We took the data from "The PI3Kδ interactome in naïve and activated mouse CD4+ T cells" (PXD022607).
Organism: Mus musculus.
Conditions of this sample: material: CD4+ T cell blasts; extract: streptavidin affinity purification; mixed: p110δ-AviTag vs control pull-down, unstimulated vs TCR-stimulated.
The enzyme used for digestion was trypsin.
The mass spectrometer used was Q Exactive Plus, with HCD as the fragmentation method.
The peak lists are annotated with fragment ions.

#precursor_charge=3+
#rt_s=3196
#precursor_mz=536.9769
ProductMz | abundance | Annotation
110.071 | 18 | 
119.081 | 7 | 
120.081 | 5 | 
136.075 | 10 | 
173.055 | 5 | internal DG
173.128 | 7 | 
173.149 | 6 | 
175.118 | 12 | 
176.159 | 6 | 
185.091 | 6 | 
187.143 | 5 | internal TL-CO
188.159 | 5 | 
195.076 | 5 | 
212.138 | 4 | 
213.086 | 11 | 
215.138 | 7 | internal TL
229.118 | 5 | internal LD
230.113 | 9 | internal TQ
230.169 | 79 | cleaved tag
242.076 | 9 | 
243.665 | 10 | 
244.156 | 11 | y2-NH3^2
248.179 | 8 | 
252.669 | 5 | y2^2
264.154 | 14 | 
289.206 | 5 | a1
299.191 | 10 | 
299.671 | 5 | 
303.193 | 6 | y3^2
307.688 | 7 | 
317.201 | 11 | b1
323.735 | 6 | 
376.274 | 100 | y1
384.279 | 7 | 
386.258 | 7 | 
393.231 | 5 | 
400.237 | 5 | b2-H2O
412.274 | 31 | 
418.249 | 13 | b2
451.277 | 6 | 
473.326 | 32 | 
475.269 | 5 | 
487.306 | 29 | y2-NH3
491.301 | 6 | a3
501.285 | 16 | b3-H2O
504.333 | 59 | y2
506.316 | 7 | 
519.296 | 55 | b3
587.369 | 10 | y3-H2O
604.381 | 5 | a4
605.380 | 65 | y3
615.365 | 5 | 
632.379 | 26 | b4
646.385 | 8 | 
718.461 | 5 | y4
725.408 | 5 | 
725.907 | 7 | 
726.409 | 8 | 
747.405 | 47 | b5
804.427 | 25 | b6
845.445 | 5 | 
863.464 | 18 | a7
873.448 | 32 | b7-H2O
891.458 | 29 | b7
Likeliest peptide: [TMT6plex]-STTLDGSLTQK[TMT6plex], secure
Calculated monoisotopic mass: 1607.9136 Da
Error: -2.9 ppm
Cleavages seen: 10 of 10
Protein: Transcriptional regulator Kaiso (Zbtb33, Q8BN78)
Residues: 362-372
Order taken from the database: none